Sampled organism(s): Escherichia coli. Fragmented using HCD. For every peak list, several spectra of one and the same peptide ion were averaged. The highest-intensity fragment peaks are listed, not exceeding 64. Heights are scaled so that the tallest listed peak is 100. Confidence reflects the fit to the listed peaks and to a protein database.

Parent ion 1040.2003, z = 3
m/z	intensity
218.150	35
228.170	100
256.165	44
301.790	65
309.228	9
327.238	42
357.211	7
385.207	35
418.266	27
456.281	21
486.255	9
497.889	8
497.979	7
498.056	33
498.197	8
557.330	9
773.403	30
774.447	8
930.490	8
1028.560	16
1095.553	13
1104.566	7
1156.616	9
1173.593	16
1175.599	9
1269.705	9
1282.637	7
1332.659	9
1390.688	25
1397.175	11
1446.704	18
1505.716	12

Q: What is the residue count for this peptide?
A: 30 residues.

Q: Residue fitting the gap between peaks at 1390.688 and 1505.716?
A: The gap comes to 115.028. The residue that fits is aspartate (D), residue mass 115.027.

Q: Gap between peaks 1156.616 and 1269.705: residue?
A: Peak-to-peak difference 113.089; matches leucine or isoleucine (L/I), residue mass 113.084.

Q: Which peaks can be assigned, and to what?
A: y2 +AK at 218.150 | y4 +SI at 418.266 | y7 +RAE at 774.447 | y10 +QSD at 1104.566 | y11 +A at 1175.599 | y13 +SQ at 1390.688 | y14 +D at 1505.716 | y21^2 at 1095.553 | y23^2 +GV at 1173.593 | b2 +VK at 228.170 | b3 +V at 327.238 | b4 +E at 456.281 | b5 +T at 557.330 | b7 +TD at 773.403 | b10 +GVV at 1028.560 | b11 +Q at 1156.616 | b12 +L at 1269.705 | b3-H2O at 309.228 | internal GVV at 256.165 | internal KVE at 357.211

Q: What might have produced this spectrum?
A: VKVETTDGVVQLSGTVDSQAQSDRAESIAK
ID confidence: 99%

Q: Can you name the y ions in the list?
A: y2, y4, y7, y10, y11, y13, y14, y21 and y23.

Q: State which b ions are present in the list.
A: b2, b3, b4, b5, b7, b10, b11 and b12.